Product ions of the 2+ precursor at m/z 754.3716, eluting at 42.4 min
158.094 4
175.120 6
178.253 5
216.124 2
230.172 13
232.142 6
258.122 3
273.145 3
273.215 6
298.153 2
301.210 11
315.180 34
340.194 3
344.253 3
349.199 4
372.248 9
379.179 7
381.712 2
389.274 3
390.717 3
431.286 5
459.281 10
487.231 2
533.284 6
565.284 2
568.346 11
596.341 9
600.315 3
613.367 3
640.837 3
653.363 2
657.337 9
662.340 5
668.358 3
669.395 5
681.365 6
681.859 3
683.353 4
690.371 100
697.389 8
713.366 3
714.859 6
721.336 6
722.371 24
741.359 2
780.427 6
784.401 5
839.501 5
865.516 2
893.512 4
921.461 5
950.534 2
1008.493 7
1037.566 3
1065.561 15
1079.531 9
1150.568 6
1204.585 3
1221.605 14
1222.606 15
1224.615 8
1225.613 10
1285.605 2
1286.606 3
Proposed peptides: {"[TMT6plex]-AASHTM[Oxidation]IGDM[Oxidation]GR": "99%"}
Mods: a TMT 6/10/11-plex tag on the N-terminus, oxidation on M6 and oxidation on M10 | Elemental formula: C57[13C]4H103N18[15N]O21S2 | Precursor error: +10.9 ppm | Matched intensity: 41% | Cleavages seen: 8 of 11 | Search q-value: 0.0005 | Protein: YdjI (Dhaf_3078, B8G040) | Protein positions: 227-238
Fragment matches: y1-NH3 158.094; y1 175.120; tag ion 230.172; y2 232.142; a1 273.215; b1 301.210; y3-CH4SO 315.180; a2 344.253; b2 372.248; y3 379.179; a3 431.286; b3 459.281; y5-CH4SO 487.231; b9^2 565.284; a4 568.346; b4 596.341; y6-CH4SO 600.315; a5 669.395; b5 697.389; precursor-CH4SO^2 722.371; b6-CH4SO 780.427; b7-CH4SO 893.512; b8-CH4SO 950.534; b9-CH4SO 1065.561

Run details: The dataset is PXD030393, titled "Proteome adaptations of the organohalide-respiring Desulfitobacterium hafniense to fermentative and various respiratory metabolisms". The sample material stems from Desulfitobacterium hafniense DCB-2. Sample details: strain: DCB-2; material: cells; extract: OFF-Gel peptide fraction; fraction: 09. Proteins were proteolysed with trypsin. Instrument: Orbitrap Fusion Lumos; fragmentation: HCD.